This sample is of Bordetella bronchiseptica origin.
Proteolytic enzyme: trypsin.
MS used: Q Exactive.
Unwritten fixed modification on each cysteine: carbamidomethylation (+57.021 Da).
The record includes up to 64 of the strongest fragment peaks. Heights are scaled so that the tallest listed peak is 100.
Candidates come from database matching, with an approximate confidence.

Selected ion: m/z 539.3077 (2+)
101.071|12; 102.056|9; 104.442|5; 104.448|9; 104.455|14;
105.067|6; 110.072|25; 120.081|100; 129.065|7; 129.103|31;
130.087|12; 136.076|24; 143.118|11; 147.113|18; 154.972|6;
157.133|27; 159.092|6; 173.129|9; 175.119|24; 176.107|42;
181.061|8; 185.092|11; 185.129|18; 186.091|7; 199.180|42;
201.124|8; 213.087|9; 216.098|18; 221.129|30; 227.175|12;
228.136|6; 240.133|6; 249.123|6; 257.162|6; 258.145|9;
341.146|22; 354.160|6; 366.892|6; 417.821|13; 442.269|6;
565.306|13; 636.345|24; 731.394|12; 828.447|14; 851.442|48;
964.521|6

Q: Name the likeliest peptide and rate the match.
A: LLSQAATAFR, probability 99%

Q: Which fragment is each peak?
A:
y1 175.119
y5 565.306
y6 636.345
y8 851.442
y9 964.521
b2 227.175
b4 442.269
a2 199.180
imm Q 101.071
imm F 120.081